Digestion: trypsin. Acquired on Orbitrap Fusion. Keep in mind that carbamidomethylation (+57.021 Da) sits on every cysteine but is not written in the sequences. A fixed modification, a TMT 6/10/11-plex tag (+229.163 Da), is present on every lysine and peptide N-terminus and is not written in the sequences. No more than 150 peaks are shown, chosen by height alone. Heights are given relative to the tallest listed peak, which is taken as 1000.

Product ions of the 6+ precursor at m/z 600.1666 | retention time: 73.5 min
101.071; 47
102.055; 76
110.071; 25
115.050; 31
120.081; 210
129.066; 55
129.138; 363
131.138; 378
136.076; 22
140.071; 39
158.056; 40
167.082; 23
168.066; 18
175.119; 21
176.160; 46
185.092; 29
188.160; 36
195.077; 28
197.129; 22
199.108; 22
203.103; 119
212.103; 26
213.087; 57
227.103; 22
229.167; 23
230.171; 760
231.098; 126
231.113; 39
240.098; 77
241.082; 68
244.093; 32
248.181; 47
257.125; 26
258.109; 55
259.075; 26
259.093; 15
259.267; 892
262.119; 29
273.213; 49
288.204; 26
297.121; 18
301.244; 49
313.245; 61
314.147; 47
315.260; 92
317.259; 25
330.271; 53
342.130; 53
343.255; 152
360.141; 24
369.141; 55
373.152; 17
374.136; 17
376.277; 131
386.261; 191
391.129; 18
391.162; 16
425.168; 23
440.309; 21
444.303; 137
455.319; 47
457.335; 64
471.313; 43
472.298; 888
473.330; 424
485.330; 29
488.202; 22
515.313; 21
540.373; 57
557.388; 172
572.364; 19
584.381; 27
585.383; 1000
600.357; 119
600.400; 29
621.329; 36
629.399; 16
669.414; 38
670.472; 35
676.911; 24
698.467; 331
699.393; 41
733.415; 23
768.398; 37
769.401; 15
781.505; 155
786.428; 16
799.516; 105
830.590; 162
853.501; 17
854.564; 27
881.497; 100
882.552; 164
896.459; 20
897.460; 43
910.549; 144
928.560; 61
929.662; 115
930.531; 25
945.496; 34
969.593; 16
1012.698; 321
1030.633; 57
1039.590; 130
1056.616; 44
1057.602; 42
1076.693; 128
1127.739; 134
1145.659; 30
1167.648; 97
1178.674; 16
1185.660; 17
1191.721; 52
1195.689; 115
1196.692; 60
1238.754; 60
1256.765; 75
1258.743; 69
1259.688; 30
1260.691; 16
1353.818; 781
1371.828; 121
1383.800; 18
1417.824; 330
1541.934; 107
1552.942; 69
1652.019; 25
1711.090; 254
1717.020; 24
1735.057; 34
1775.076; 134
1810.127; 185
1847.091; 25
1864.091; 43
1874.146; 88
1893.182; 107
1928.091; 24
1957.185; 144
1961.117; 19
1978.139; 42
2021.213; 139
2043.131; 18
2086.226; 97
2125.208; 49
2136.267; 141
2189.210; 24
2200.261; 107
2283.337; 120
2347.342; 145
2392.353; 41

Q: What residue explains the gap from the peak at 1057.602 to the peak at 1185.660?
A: Here the gap is 128.058, a match for glutamine (Q) with its residue mass of 128.059.

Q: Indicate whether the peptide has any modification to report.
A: Yes, list oxidation on M12 and oxidation on M18.

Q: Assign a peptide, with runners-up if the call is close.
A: LELLTEEQFNEM(+15.99)VKPEDM(+15.99)VKPK
Estimated confidence: 0.99

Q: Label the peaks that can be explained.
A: y1 = 376.28, y2 = 473.33, y3 = 830.59, y4 = 929.66, y5 = 1076.69, y6 = 1191.72, y8 = 1417.82, y9 = 1775.08, y10 = 1874.15, b1 = 343.26, b2 = 472.30, b3 = 585.38, b4 = 698.47, b5 = 799.52, b6 = 928.56, b7 = 1057.60, b8 = 1185.66, y2-18 = 455.32, y5-64 = 1012.70, y7-64 = 1256.77, y8-64 = 1353.82, y9-64 = 1711.09, y11-64 = 1957.19, y12-64 = 2086.23, y13-64 = 2200.26, y14-64 = 2347.34, b5-18 = 781.51, b6-18 = 910.55, b7-18 = 1039.59, b8-18 = 1167.65, a1 = 315.26, a2 = 444.30, a3 = 557.39, a4 = 670.47, PE-28 internal = 199.11, TE-28 internal = 203.10, TE-18 internal = 213.09, PE internal = 227.10, TE internal = 231.10, EQ-18 internal = 240.10, EE-18 internal = 241.08, NE internal = 244.09, EQ internal = 258.11, EE internal = 259.09, FN internal = 262.12, PED internal = 342.13, TEE internal = 360.14, FNE-18 internal = 373.15, NEM(+15.99) internal = 391.13, FNE internal = 391.16, VK internal = 457.34, TEEQ internal = 488.20, KPED internal = 699.39, EM(+15.99)VK internal = 733.42, PEDM(+15.99)VK internal = 945.50, imm(Q) = 101.07, imm(E) = 102.06, imm(F) = 120.08, tag ion = 230.17, reporter ion = 129.14, reporter ion = 131.14

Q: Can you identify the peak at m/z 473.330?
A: Ion: y2. m/z: 473.330. Corresponds to the last 2 residues (PK), charge 1+.

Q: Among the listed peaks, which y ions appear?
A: y1, y2, y3, y4, y5, y6, y8, y9 and y10.